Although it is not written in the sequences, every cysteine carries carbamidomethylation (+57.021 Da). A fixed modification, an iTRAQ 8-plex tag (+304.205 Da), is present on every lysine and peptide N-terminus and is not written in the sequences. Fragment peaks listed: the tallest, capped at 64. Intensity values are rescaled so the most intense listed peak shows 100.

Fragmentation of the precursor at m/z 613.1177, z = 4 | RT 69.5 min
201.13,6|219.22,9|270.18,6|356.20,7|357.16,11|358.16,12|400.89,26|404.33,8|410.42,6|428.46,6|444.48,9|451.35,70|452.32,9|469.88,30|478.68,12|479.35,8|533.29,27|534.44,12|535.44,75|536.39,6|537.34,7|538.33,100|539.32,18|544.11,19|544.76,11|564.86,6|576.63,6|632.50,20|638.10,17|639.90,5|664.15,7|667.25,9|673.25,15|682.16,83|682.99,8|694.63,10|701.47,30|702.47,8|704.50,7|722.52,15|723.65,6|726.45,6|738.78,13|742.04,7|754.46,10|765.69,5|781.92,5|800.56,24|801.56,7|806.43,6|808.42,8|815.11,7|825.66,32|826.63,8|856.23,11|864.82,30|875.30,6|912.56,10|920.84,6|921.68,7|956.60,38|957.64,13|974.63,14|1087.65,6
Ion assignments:
451.35 y(1) +K
538.33 y(2) +S
722.52 y(4) +LA
632.50 y(9)^2
682.16 y(10)^2 +V
738.78 y(11)^2 +I
781.92 y(12)^2 +S
825.66 y(13)^2 +S
875.30 y(14)^2 +V
404.33 b(1) +V
533.29 b(2) +E
701.47 b(4) +PA
800.56 b(5) +V
400.89 b(5)^2
444.48 b(6)^2 +S
974.63 b(7) +S
1087.65 b(8) +I
694.63 b(11)^2 +VNS
815.11 b(13)^2 +IQ
864.82 b(14)^2 +V
704.50 y(4)-H2O
742.04 b(12)-H2O^2
956.60 b(16)^2 or b(7)-H2O
452.32 y(1)+i
534.44 b(2)+i
539.32 y(2)+i
702.47 b(4)+i
723.65 y(4)+i
801.56 b(5)+i
Top candidate: VEPAVSSIVNSIQVLASK, 99%
PTMs: only the fixed ones | Elemental formula: C95[13C]14H189N27[15N]2O33 | Calculated mass: 2448.4413 Da | Precursor mass error: +0.2 ppm | Share of listed intensity explained: 62% | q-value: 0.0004 | Measured neutral mass: 2448.442 Da | Residues whose order the peaks leave open: P3-A4, N10-S11, I12-Q13, L15-A16

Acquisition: Biological source: Rattus rattus. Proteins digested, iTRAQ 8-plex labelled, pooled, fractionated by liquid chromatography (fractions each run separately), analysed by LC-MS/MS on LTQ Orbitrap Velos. Recorded for this sample: material: INS-1E insulinoma cells; strain: INS-1E. Digested with trypsin. Setup: LTQ Orbitrap Velos, CID. Fragment tolerance: 0.5 m/z.